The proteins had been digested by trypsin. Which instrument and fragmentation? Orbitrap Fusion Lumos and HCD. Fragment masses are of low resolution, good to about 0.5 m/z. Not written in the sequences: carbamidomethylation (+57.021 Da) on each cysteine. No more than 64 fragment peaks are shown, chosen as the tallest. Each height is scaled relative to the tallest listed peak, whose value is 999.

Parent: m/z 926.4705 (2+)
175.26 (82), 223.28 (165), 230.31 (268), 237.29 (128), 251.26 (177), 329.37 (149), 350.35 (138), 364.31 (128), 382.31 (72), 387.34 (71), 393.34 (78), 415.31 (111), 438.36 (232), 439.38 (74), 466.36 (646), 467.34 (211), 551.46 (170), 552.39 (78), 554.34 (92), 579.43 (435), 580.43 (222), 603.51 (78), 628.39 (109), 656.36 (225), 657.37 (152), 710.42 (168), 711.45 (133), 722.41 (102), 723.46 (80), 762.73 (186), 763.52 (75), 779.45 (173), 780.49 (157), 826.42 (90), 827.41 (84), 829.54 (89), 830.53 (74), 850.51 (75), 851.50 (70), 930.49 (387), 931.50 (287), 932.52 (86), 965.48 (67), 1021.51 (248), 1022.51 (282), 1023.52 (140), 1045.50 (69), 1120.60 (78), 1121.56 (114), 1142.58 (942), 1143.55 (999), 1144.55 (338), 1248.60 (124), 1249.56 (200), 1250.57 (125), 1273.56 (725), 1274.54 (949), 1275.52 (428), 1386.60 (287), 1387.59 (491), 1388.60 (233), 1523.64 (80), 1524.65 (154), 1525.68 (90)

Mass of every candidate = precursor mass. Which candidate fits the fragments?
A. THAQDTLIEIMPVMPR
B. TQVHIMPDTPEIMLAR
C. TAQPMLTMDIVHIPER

Chosen: B (TQVHIMPDTPEIMLAR). Counting the matched b and y ions gives 2 for A, 18 for B and 1 for C.

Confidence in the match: very likely
Peak assignments: y10 at 1142.58; y11 at 1273.56; b4 at 466.36; b5 at 579.43; y8 at 930.49; y8 isotope at 931.50; y12 at 1386.60; b2 at 230.31; a4 at 438.36; b5 isotope at 580.43; b4 isotope at 467.34; b11 at 1249.56; y13++ at 762.73; a7 at 779.45; a5 at 551.46; b6 at 710.42; b3 at 329.37; b11 isotope at 1250.57; y7 at 829.54; y1 at 175.26; y13 at 1523.64; y5 at 603.51; b10 at 1120.60; y9 at 1045.50